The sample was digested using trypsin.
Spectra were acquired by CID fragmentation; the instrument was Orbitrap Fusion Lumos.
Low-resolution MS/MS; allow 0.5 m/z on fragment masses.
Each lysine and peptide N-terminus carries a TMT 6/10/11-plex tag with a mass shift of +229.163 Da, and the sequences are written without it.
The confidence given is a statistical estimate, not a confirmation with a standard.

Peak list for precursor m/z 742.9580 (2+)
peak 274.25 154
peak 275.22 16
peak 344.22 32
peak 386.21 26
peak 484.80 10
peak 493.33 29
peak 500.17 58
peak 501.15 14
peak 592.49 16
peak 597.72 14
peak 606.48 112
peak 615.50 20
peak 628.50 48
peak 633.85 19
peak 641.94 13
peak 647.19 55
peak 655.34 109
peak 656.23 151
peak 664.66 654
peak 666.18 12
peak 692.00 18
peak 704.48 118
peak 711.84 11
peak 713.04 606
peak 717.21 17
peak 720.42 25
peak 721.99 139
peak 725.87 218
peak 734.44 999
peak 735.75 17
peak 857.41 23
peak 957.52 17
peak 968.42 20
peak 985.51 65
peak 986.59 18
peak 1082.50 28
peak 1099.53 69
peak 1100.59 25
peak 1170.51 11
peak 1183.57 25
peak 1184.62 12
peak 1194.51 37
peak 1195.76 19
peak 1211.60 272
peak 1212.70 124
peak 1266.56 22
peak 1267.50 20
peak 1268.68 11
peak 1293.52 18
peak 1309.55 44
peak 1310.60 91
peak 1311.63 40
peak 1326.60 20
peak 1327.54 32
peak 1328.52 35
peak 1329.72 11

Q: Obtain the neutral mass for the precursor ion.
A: Result 1483.901 Da; calc: (m/z − 1.00728) × 2.

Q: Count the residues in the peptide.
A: The peptide has 8 residues.

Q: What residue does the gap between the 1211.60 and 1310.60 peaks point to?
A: Spacing 99.00 -> valine (V), residue mass 99.07.

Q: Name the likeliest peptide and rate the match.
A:
1. RNQKPEVR, 98%

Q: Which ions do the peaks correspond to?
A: 274.25 -> y(2)+ | 386.21 -> b(1)+ | 606.48 -> b(6)++ | 656.23 -> b(7)++ | 857.41 -> y(5)+ | 1099.53 -> y(7)+ | 1100.59 -> y(7)+ isotope | 1183.57 -> a(6)+ | 1194.51 -> b(6)-NH3+ | 1211.60 -> b(6)+ | 1212.70 -> b(6)+ isotope | 1310.60 -> b(7)+ | 1311.63 -> b(7)+ isotope

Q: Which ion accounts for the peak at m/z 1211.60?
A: The peak at m/z 1211.60 comes from b(6)+, that is, the first 6 residues (RNQKPE), charge 1+.

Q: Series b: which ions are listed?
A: b1, b6 and b7.

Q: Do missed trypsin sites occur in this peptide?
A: The sequence shows 1: after R1.